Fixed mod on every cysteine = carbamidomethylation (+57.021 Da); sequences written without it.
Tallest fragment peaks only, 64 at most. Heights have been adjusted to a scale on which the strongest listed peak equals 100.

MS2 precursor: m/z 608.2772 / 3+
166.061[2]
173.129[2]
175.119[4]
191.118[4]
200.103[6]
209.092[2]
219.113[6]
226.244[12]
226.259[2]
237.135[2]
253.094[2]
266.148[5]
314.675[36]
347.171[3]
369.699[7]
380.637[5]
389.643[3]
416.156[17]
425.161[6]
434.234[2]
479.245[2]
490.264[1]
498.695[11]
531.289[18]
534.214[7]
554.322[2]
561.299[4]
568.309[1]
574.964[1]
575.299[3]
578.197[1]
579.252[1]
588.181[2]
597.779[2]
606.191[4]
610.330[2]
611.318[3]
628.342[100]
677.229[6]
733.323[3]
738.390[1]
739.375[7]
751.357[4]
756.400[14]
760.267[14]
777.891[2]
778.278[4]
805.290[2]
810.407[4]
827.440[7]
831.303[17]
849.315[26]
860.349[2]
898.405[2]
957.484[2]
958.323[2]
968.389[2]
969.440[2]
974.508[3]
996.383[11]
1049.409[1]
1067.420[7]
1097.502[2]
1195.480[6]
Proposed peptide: HDS(ph)SVATAFAQPPSTAR, 70%; or HDSS(ph)VATAFAQPPSTAR, 25%
Too few site-determining ions to place the modification firmly.
Annotated peaks for the leading candidate:
  628.34 y6
  314.68 y6++
  849.32 b8
  531.29 y5
  416.16 b8-H2O++
  831.30 b8-H2O
  756.40 y7
  760.27 b7-H2O
  996.38 b9
  498.70 b9++
  534.21 b10++
  827.44 y8
  1067.42 b10
  369.70 y7-H2O++
  739.38 y7-NH3
  677.23 b6
  219.11 AF internal
  425.16 b8++
  200.10 AQ internal
  1195.48 b11
  266.15 y5++
  380.64 b7-H2O++
  810.41 y8-NH3
  778.28 b7
  175.12 y1
  191.12 AF-CO internal
  606.19 b5
  347.17 FAQ internal
  974.51 y9
  389.64 b7++
  611.32 y6-NH3
  588.18 b5-H2O
  1097.50 b11-H3PO4
  969.44 b10-H3PO4
  898.41 b9-H3PO4
  968.39 a9
  434.23 y4
  479.25 y9-NH3++
  597.78 b12-H3PO4++
  957.48 y9-NH3
  253.09 b2
  610.33 y6-H2O
  738.39 y7-H2O
  579.25 b6-H3PO4
  578.20 a5
  1049.41 b10-H2O

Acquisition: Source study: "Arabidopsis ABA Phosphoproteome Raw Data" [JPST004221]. Sample from Arabidopsis thaliana. The sample: strain: Col-0; genotype: wild type; material: shoot; treatment: abscisic acid (ABA); dose: 50 µM; time: 90 min; extract: phosphopeptide enrichment (HAMMOC). The sample was digested using trypsin. The mass spectrometer used was Q Exactive, with HCD as the fragmentation method.